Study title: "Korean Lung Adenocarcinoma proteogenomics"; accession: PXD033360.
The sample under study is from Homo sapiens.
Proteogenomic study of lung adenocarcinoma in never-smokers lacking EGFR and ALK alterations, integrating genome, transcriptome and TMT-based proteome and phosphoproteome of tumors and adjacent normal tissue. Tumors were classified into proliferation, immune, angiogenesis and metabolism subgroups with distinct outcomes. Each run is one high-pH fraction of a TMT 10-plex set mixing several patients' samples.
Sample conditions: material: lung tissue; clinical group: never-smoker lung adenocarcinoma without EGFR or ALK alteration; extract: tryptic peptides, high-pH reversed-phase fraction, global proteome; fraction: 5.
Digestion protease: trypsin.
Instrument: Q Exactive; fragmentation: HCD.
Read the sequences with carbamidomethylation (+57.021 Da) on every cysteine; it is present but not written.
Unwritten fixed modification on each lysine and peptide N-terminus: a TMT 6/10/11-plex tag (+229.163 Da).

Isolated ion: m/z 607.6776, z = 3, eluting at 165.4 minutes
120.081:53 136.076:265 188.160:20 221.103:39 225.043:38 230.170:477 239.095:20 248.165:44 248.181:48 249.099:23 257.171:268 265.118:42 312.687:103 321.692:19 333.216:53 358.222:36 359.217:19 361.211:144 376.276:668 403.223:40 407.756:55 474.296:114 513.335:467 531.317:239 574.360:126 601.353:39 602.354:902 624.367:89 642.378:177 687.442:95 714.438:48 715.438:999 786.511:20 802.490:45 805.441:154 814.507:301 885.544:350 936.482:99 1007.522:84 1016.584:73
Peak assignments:
- 136.076: immonium Y
- 230.170: intact tag
- 257.171: y2++
- 312.687: y3-H2O++
- 321.692: y3++
- 333.216: a1
- 361.211: b1
- 376.276: y1
- 403.223: y4++
- 474.296: b2
- 513.335: y2
- 531.317: b3
- 574.360: a4
- 602.354: b4
- 624.367: y3-H2O
- 642.378: y3
- 687.442: a5
- 715.438: b5
- 786.511: a6
- 805.441: y4
- 814.507: b6
- 885.544: b7
- 936.482: y5
- 1007.522: y6
- 1016.584: b8
Possible peptides:
1. MLGALVAMYEHK [0.99]
Chemical formula: C77[13C]8H139N17[15N]2O20S2 | Calculated monoisotopic mass: 1820.0094 Da | Bond coverage: 11 of 11 | Protein: Glucose-6-phosphate isomerase (GPI, P06744) | Organism: Homo sapiens | Order not fixed by the main ion series: none